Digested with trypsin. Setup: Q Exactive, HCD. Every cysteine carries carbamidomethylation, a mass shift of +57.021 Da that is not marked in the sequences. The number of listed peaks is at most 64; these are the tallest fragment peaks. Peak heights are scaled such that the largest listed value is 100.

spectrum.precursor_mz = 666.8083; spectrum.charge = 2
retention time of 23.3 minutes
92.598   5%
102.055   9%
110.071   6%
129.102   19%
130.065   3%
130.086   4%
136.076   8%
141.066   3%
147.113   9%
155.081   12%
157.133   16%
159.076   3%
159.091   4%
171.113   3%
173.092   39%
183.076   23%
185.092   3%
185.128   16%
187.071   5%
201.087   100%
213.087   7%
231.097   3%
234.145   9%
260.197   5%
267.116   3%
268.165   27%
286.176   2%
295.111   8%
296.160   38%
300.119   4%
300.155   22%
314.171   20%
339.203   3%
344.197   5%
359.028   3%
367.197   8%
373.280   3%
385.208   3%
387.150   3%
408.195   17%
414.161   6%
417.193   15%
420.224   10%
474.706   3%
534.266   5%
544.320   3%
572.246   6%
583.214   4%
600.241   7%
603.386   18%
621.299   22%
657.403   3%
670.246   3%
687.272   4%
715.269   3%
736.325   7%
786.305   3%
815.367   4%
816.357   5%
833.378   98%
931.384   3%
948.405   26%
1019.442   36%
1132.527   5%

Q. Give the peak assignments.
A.
147.113 → y1
234.145 → y2
420.224 → y3
534.266 → y4
621.299 → y5
736.325 → y6
833.378 → y7
417.193 → y7^2
948.405 → y8
474.706 → y8^2
1019.442 → y9
1132.527 → y10
201.087 → b2
314.171 → b3
385.208 → b4
129.102 → y1-18
130.086 → y1-17
815.367 → y7-18
816.357 → y7-17
931.384 → y8-17
183.076 → b2-18
296.160 → b3-18
367.197 → b4-18
102.055 → a1
173.092 → a2
286.176 → a3
157.133 → int(AI-28)
159.076 → int(AD-28)
185.092 → int(DP-28)
185.128 → int(AI)
187.071 → int(AD)
213.087 → int(DP)
300.119 → int(PN[Deamidated]S)
300.155 → int(IAD)
414.161 → int(PN[Deamidated]SN)
600.241 → int(PN[Deamidated]SNW)
687.272 → int(PN[Deamidated]SNWS)
159.091 → imm(W)

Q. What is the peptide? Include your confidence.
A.
#1 EAIADPN[Deamidated]SNWSK	firm

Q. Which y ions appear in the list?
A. y1, y2, y3, y4, y5, y6, y7, y8, y9 and y10.

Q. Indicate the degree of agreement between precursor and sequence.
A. Error in ppm: +2.0 (calculated m/z 666.8070).

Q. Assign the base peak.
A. It is b2 at m/z 201.087: the first 2 residues (EA), charge 1+.

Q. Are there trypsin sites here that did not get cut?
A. No, none.